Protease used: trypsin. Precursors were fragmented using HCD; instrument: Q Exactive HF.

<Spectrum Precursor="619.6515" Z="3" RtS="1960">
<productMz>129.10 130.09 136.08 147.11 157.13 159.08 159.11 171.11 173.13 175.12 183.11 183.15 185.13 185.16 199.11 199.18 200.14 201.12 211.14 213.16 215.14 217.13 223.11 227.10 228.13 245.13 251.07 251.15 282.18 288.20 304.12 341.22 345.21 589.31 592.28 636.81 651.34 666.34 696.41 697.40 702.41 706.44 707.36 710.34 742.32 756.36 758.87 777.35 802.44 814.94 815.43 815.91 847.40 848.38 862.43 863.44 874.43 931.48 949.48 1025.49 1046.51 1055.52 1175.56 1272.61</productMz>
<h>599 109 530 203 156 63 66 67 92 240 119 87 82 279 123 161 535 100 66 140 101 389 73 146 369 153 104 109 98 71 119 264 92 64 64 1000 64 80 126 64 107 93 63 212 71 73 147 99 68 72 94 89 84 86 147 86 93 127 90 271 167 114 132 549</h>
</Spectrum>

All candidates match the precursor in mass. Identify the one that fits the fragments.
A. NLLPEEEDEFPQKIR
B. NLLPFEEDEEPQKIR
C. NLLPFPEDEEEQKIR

Answer: C, NLLPFPEDEEEQKIR. Matches among the b and y ions: 6 for A, 8 for B and 12 for C.

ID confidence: 0.99
Fragment matches: 175.12 [y1+] | 288.20 [y2+] | 802.44 [y6+] | 931.48 [y7+] | 1046.51 [y8+] | 1175.56 [y9+] | 1272.61 [y10+] | 636.81 [y10++] | 710.34 [y11++] | 758.87 [y12++] | 228.13 [b2+] | 341.22 [b3+] | 863.44 [y14-NH3++] | 200.14 [a2+]